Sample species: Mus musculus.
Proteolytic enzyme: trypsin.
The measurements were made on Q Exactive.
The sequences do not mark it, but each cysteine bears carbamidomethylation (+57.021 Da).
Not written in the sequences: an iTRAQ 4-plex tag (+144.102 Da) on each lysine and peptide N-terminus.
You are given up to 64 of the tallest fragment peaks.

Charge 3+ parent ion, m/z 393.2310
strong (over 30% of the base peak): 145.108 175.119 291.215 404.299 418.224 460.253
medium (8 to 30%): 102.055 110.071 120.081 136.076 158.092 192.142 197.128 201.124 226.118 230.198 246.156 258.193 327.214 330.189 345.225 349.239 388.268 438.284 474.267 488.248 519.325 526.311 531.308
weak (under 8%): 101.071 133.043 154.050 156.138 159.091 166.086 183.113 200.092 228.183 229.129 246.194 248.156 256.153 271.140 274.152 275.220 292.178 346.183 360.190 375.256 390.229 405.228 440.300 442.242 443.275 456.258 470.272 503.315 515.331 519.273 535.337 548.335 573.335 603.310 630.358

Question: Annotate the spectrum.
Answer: 101.07 = immonium Q, 133.04 = immonium C(cam), 145.11 = cleaved tag, 230.20 = a1, 258.19 = b1, 291.22 = y1, 390.23 = a2, 404.30 = y2, 418.22 = b2, 503.32 = a3, 519.33 = y3, 531.31 = b3, 630.36 = y4-NH3

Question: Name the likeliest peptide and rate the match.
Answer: ICLQDIK
Conf.: very high, 99%

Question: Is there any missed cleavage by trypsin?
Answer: The peptide contains none.

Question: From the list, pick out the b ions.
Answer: b1, b2 and b3.

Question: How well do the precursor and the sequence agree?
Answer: The error is -5.8 ppm, given a calculated m/z of 393.2333.

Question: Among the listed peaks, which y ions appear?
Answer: y1, y2 and y3.